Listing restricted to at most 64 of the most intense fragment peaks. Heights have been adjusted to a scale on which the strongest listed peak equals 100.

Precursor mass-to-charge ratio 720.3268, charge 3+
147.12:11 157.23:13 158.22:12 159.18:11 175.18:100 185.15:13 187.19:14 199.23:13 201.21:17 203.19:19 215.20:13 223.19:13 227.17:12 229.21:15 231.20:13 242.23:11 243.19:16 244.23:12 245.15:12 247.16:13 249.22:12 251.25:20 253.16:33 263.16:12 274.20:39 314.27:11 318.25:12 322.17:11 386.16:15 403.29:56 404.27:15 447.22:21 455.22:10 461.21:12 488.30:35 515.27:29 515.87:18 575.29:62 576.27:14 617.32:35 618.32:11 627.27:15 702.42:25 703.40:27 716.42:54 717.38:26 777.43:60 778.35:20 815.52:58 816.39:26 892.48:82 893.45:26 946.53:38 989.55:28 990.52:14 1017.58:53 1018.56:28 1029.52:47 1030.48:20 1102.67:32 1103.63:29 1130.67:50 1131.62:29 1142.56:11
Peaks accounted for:
175.18 y1
403.29 y3
575.29 y5
777.43 y7
892.48 y8
1029.52 y9
1142.56 y10
187.19 b3++
488.30 b4
617.32 b5
716.42 b6
815.52 b7
946.53 b8
1017.58 b9
1130.67 b10
157.23 y1-H2O
227.17 b2-NH3
515.27 y9++ or y14+++
404.27 y3 isotope
576.27 y5 isotope
618.32 b5 isotope
717.38 b6 isotope
778.35 y7 isotope
816.39 b7 isotope
893.45 y8 isotope
1018.56 b9 isotope
1030.48 y9 isotope
1131.62 b10 isotope
Assignment: RSEDEVVMALHDSDGDLDR
Conf.: 99%
Formula: C86H139N27O36S
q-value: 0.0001
Protein: Protein lingerer isoform X1 (LOC413433, A0A7M7L6C8)
Position in protein: 80-98
Protein's organism: Apis mellifera
Neutral mass: 2157.959 Da
Stretches of unproven order: R1-E3, S13-D14, G15-D16, L17-D18

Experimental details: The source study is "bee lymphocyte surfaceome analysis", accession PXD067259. The sample derives from Apis mellifera. Sample details: material: hemocytes; extract: cell-surface tryptic shaving peptides. The peptides come from proteins digested with trypsin. The mass spectrometer used was Orbitrap Exploris 240, with HCD as the fragmentation method. MS2 resolution: low (0.5 m/z tolerance).